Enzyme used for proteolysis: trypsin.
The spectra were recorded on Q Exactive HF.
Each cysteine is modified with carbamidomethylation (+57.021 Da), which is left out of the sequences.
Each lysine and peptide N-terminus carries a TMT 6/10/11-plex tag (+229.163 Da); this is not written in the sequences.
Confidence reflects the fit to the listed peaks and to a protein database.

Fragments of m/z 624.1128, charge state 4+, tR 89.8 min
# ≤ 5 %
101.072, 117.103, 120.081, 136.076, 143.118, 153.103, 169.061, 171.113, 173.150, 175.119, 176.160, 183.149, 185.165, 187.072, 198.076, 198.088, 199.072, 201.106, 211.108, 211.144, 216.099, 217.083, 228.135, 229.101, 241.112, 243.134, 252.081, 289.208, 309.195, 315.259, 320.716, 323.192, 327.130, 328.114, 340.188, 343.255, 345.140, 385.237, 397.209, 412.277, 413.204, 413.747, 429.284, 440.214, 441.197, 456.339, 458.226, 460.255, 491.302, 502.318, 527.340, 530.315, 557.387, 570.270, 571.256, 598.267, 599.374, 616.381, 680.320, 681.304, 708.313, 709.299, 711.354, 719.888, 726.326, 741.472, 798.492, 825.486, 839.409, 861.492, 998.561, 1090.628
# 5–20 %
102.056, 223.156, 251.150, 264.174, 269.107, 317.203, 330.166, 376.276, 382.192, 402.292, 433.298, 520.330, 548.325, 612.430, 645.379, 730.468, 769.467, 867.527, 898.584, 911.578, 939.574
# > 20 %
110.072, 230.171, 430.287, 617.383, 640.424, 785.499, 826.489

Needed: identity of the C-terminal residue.
The residue is lysine (K).

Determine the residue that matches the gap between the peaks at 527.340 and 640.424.
A gap of 113.084 fits leucine or isoleucine (L/I), residue mass 113.084.

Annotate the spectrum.
immonium Q: 101.072
immonium E: 102.056
immonium H: 110.072
internal-GL-CO: 143.118
internal-EG-H2O: 169.061
internal-GL: 171.113
internal-IP-CO: 183.149
internal-EG: 187.072
internal-QS-H2O: 198.088
internal-SE-H2O: 199.072
internal-IP: 211.144
internal-QS: 216.099
internal-SE: 217.083
internal-HL-CO: 223.156
internal-VQ: 228.135
intact tag: 230.171
internal-MH-CO: 241.112
internal-LE: 243.134
internal-HL: 251.150
internal-MH: 269.107
a1+: 289.208
y4++: 309.195
b1+: 317.203
internal-QSE-H2O: 327.130
internal-SEL: 330.166
internal-PLE: 340.188
internal-QSE: 345.140
y1+: 376.276
internal-LMH: 382.192
internal-PLEG: 397.209
a2+: 402.292
b2-H2O+: 412.277
b2+: 430.287
y2+: 433.298
internal-QSEL: 458.226
y3-H2O+: 502.318
y3+: 520.330
b3+: 527.340
y4-H2O+: 599.374
a4+: 612.430
y4+: 617.383
b4+: 640.424
y11-NH3++: 719.888
y5+: 730.468
a5+: 741.472
b5+: 769.467
a6+: 798.492
b6+: 826.489
y6+: 867.527
a7+: 911.578
b7+: 939.574
y7+: 998.561

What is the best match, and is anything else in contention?
SIPLEGLVQSELMHLPSGK (prob. 0.99)

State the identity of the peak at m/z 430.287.
m/z 430.287 is due to b2+, that is, the first 2 residues (SI), charge 1+.

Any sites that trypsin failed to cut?
Missed sites: 0.

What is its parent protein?
Phenylalanine--tRNA ligase alpha subunit (Farsa, Q8C0C7), residues 83 to 101; it is shared, with other genes numbering 1.